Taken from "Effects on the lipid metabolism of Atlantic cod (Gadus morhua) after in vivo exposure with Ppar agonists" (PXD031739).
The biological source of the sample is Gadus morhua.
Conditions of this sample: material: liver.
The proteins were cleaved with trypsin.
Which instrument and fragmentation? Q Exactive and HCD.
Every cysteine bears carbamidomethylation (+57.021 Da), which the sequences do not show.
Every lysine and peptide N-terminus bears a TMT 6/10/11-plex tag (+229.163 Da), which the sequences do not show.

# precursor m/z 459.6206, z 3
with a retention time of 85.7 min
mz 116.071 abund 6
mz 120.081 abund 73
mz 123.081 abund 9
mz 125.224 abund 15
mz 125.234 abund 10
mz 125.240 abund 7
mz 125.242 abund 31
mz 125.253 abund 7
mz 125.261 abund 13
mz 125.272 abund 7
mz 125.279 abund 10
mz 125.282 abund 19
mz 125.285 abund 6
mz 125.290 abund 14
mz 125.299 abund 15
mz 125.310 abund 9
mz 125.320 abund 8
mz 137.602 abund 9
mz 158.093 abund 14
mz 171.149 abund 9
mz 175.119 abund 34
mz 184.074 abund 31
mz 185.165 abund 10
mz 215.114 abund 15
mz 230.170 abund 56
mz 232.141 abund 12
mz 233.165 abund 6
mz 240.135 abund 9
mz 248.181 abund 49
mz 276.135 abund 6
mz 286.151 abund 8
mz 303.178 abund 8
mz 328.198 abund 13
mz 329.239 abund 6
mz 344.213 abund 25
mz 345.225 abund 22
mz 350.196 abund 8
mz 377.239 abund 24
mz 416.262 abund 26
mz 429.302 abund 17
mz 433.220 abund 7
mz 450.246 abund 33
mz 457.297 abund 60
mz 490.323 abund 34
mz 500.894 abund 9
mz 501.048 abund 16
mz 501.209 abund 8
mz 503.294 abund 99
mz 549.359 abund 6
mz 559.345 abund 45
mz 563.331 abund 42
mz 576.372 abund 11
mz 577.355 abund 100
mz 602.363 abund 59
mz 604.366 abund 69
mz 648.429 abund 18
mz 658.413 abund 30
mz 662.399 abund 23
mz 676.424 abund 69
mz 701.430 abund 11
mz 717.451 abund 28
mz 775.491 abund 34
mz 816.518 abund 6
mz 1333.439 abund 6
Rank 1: FLSVVVSALGR 99%
Mods: only the fixed ones
Molecular formula: C61[13C]4H110N15[15N]O16
Precursor error: +0.7 ppm
Intensity explained: 53%
Backbone bonds with an ion: 10 of 10
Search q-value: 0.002
Order not fixed by the main ion series: none
Marked peaks: imm. F at 120.08, y1-NH3+ at 158.09, y1+ at 175.12, y2-NH3+ at 215.11, tag ion at 230.17, y2+ at 232.14, y3-NH3+ at 328.20, y3+ at 345.23, b1+ at 377.24, y4+ at 416.26, b2+ at 490.32, y5+ at 503.29, a3+ at 549.36, b3-H2O+ at 559.35, b3+ at 577.36, y6+ at 602.36, a4+ at 648.43, b4-H2O+ at 658.41, b4+ at 676.42, y7+ at 701.43, b5+ at 775.49